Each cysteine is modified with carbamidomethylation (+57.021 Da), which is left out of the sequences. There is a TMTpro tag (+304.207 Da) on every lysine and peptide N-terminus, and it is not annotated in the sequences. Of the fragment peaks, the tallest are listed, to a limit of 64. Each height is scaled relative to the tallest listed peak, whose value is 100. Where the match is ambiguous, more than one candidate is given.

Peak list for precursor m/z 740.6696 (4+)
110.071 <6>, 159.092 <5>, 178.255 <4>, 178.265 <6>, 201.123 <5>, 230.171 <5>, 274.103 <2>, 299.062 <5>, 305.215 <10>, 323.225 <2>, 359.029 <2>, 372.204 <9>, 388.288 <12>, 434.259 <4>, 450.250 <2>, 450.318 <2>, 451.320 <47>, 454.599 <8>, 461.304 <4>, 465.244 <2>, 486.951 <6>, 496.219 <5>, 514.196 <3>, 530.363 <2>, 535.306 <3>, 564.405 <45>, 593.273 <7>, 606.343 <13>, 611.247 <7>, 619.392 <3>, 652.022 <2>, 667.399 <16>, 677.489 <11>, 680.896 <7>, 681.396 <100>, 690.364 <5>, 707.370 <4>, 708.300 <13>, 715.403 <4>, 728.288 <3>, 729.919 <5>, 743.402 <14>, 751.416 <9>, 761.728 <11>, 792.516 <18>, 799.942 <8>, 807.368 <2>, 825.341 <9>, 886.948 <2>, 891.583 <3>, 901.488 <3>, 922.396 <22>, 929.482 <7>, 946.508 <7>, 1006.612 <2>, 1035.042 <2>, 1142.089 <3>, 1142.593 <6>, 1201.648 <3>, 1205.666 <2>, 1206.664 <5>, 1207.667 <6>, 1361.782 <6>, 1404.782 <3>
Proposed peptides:
1. ETAHWKPPPWN[Deamidated]DVDILK (high, 95%)
Modifications: deamidation on N11; Chemical formula: C120[13C]21H214N26[15N]6O36; Calculated monoisotopic mass: 2958.6425 Da; Precursor mass error: +2.3 ppm; Matched intensity: 75%; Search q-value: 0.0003; Protein match: NADH dehydrogenase [ubiquinone] iron-sulfur protein 2, mitochondrial (Ndufs2, Q91WD5); Protein positions: 57-73; Species: Mus musculus; Observed mass: 2958.649 Da
Ions assigned:
imm(H) 110.07
imm(W) 159.09
intact tag 305.22
b4^2+ 372.20
b1 434.26
y1 451.32
b6^3+ 454.60
b5^2+ 465.24
b7^3+ 486.95
int(PPWN[Deamidated]) 496.22
int(PWN[Deamidated]D) 514.20
int(KP) 530.36
b2 535.31
y2 564.41
int(PPPWN[Deamidated]) 593.27
b3 606.34
int(PPWN[Deamidated]D) 611.25
int(WK) 619.39
b11^3+ 652.02
y3 677.49
b6^2+ 681.40
b12^3+ 690.36
int(PPPWN[Deamidated]D) 708.30
a4 715.40
int(PWN[Deamidated]DVD) 728.29
b7^2+ 729.92
b4 743.40
y10^2+ 751.42
b14^3+ 761.73
y4 792.52
y11^2+ 799.94
y5 891.58
a5 901.49
b5 929.48
y6 1006.61
b12^2+ 1035.04
b14^2+ 1142.09
b14^2+ M+1 1142.59
b6 1361.78
y9 1404.78

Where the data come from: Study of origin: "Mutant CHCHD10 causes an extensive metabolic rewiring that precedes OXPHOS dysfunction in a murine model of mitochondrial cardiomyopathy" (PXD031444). The origin of the sample is Mus musculus. The sample: material: heart. The peptides come from proteins digested with trypsin. Spectra were acquired by HCD fragmentation; the instrument was Orbitrap Fusion Lumos.